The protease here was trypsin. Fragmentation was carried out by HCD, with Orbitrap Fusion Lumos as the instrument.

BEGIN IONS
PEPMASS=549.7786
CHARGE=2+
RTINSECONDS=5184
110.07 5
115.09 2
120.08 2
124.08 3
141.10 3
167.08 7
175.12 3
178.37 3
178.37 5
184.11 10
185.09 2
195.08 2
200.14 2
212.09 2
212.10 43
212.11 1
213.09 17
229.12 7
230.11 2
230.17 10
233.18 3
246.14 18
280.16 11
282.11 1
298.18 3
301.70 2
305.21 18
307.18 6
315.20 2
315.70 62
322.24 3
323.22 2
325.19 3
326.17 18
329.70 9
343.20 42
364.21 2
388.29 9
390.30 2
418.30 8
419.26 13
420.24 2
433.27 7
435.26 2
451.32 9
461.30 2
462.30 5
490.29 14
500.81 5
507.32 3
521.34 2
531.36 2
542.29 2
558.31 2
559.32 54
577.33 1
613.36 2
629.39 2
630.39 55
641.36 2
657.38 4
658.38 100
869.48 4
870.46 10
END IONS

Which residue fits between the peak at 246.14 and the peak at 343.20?
The match is proline (P): gap 97.06, residue mass 97.05.

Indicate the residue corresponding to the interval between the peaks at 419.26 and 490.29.
gap=71.03; residue=alanine (A); residue mass=71.04

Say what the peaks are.
* 246.14 = y2
* 343.20 = y3
* 419.26 = b1
* 490.29 = b2
* 229.12 = y2-NH3
* 325.19 = y3-H2O
* 326.17 = y3-NH3
* 559.32 = b3-H3PO4
* 658.38 = b4-H3PO4
* 869.48 = b6-H3PO4
* 462.30 = a2
* 184.11 = PN-CO internal
* 212.10 = PN internal
* 305.21 = intact tag

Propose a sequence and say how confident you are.
[TMTpro]-NAS[Phospho]VPNL
Confidence in the match: 99%
Alternative assignments: none in contention

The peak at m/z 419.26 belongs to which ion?
The ion b1 gives the peak at m/z 419.26; it corresponds to the first residue (N), charge 1+.